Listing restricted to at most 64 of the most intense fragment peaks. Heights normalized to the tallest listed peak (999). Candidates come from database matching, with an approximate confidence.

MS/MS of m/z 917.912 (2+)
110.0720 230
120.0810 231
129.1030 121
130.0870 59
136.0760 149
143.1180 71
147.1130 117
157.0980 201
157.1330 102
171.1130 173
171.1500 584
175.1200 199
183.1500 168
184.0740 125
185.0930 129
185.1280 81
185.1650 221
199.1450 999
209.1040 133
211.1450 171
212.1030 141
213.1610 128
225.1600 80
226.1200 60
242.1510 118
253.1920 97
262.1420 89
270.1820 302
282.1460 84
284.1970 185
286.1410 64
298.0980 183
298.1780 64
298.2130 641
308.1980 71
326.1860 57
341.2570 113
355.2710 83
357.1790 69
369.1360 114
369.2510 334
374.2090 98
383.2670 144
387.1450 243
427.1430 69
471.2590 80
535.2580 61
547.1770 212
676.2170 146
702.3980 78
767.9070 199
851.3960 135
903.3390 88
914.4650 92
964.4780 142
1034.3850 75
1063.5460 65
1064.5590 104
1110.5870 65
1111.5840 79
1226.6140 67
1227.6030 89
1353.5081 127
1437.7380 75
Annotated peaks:
* 387.1450 = y3
* 547.1770 = y4
* 676.2170 = y5
* 903.3390 = y7
* 1034.3850 = y8
* 1353.5081 = y11
* 199.1450 = b2
* 298.2130 = b3
* 369.2510 = b4
* 369.1360 = y3-H2O
* 171.1500 = a2
* 341.2570 = a4
* 143.1180 = int VA-CO
* 157.1330 = int AI-CO
* 171.1130 = int VA
* 185.1280 = int AI
* 209.1040 = int HA
* 242.1510 = int AIG
* 270.1820 = int VVA
* 284.1970 = int VAI
* 286.1410 = int IGD
* 298.0980 = int C(+57.02)H
* 357.1790 = int NIE
* 383.2670 = int VVAI
* 427.1430 = int EC(+57.02)H
* 110.0720 = imm H
* 120.0810 = imm F
Suggested sequence: VVVAIGDFMNIEC(+57.02)HAC(+57.02), 0.99
Elemental formula: C78H123N21O24S3 | Monoisotopic mass: 1833.8212 Da | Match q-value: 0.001 | Taxon: Neurospora crassa | Peptide ends: one end was not made by the enzyme | Order taken from the database: G6-F8, N10-I11, H14-C16

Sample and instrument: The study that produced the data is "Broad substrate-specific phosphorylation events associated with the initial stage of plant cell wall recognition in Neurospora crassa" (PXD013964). Source species: Neurospora crassa. Protein cleavage by trypsin. These spectra were measured on Q Exactive.